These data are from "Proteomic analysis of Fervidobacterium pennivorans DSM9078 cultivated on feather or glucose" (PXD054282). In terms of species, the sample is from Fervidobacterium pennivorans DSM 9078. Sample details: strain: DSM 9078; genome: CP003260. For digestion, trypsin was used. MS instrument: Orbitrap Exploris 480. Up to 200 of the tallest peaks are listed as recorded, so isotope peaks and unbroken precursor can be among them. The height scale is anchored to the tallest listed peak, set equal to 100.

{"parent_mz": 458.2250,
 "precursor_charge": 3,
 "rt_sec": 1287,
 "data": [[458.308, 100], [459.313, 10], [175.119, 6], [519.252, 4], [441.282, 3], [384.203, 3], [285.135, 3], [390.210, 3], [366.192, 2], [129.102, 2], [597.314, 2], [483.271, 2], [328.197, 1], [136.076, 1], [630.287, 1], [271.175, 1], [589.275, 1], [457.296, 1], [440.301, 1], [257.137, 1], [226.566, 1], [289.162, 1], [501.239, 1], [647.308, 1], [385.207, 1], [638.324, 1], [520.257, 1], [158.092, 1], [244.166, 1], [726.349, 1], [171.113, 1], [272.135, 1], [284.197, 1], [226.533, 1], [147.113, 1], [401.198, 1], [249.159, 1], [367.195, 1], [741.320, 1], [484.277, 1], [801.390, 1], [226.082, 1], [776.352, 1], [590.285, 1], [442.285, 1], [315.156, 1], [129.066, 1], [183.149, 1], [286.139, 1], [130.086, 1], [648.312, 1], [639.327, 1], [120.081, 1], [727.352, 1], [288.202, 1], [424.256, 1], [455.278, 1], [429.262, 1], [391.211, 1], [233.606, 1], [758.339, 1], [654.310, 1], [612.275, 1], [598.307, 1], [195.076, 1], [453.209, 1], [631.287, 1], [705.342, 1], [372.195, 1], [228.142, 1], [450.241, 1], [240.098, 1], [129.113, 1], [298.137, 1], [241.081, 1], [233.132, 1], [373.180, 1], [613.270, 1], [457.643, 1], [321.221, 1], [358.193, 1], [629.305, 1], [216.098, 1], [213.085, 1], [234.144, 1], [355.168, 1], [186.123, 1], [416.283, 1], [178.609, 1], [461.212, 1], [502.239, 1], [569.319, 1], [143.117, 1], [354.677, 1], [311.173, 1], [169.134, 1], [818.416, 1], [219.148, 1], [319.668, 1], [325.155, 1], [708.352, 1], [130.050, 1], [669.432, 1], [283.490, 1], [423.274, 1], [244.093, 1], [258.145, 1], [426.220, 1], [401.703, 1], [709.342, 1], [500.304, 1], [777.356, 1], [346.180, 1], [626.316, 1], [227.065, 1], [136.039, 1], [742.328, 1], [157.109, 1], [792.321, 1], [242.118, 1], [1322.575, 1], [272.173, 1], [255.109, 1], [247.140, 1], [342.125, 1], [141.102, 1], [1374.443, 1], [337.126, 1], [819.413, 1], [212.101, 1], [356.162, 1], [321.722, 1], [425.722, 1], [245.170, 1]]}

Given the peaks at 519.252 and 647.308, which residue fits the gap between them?
The match is glutamine (Q): gap 128.056, residue mass 128.059.

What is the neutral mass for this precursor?
Evaluating 3 × (m/z − 1.00728) gives 1371.653 Da.

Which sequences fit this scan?
1) HFVVNEQETNR | almost certain, 99%

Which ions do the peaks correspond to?
ion	m/z
y1	175.119
y2	289.162
y3	390.210
y4	519.252
y5	647.308
y6	776.352
b2	285.135
b3	384.203
b4	483.271
b5	597.314
y1-H2O	157.109
y1-NH3	158.092
y2-NH3	272.135
y3-H2O	372.195
y3-NH3	373.180
y4-H2O	501.239
y5-H2O	629.305
y5-NH3	630.287
y5-H2O++	315.156
y6-H2O	758.339
b3-H2O	366.192
b4-H2O++	233.132
b6-H2O	708.352
b6-H2O++	354.677
b6-NH3++	355.168
a2	257.137
a4	455.278
a5	569.319
int TN	216.098
int NE-H2O	226.082
int NE	244.093
imm. F	120.081
imm. R	129.113
b2 isotope	286.139
b3-H2O isotope	367.195
b3 isotope	385.207
y3 isotope	391.211
b4 isotope	484.277
y4-H2O isotope	502.239
y4 isotope	520.257
y5-NH3 isotope	631.287
y5 isotope	648.312
y6 isotope	777.356

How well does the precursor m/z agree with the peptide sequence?
The mass error is 0.0 ppm, as the calculated m/z is 458.2250.

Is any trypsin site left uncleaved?
No missed sites.